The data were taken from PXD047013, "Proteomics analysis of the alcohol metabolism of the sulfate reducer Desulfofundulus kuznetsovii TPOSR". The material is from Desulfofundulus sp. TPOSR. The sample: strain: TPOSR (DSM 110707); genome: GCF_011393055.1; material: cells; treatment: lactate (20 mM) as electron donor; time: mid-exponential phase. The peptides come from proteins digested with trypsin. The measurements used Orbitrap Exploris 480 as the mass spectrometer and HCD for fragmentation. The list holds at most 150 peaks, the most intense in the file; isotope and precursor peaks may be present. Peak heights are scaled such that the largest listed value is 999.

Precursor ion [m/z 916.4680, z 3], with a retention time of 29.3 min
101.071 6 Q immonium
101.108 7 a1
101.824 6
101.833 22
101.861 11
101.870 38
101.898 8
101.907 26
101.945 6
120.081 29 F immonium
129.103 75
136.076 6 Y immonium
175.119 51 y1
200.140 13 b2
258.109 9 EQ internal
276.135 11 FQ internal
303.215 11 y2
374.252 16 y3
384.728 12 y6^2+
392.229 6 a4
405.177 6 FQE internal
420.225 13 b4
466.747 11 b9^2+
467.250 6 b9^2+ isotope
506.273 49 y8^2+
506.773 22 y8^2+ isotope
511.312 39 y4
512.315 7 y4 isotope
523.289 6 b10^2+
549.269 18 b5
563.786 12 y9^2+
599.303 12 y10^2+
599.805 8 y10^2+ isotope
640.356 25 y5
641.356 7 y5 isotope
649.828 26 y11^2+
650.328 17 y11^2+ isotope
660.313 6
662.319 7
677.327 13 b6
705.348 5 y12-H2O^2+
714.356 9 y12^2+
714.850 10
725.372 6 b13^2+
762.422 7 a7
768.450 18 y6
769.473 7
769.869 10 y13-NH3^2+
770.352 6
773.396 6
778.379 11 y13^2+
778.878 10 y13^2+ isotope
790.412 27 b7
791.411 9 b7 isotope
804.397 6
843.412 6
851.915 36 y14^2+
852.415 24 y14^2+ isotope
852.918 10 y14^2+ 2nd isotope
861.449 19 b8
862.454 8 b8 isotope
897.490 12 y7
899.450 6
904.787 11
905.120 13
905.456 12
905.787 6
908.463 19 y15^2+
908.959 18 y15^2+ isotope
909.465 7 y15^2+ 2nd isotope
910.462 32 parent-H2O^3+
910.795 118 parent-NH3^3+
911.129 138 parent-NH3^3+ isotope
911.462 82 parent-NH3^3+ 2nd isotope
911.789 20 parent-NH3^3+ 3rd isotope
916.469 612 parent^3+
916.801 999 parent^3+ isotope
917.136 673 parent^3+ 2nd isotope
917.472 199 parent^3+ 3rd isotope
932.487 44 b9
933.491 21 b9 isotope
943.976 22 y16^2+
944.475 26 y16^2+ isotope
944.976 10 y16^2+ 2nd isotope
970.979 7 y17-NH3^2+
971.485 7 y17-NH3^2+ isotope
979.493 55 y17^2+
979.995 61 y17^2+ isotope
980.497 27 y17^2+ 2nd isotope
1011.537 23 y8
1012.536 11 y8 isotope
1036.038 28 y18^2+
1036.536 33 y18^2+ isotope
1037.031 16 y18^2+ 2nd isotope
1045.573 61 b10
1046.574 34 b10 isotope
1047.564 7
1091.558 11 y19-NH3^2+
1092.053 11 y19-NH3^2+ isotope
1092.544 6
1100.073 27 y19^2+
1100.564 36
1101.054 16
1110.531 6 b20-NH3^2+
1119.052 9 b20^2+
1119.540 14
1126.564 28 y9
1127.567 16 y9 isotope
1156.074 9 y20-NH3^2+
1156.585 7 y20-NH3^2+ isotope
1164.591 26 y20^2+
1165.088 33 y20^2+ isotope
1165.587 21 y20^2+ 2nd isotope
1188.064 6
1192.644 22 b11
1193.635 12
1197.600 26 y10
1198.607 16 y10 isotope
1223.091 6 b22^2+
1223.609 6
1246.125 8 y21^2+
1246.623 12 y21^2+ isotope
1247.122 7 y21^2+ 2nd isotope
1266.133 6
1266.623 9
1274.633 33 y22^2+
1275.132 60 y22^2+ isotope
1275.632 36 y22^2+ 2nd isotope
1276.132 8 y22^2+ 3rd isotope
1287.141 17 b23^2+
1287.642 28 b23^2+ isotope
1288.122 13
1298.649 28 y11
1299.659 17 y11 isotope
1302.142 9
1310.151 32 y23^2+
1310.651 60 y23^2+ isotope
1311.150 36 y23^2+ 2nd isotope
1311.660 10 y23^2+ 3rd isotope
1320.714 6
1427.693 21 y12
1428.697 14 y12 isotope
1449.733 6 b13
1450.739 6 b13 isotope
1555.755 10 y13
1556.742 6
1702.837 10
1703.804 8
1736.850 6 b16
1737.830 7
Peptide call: KAGYEQIAAIFQETADNEKEHAKR
Probability: 99%
Error: +5.4 ppm
Precursor neutral mass: 2746.382 Da
Residues whose order the peaks leave open: none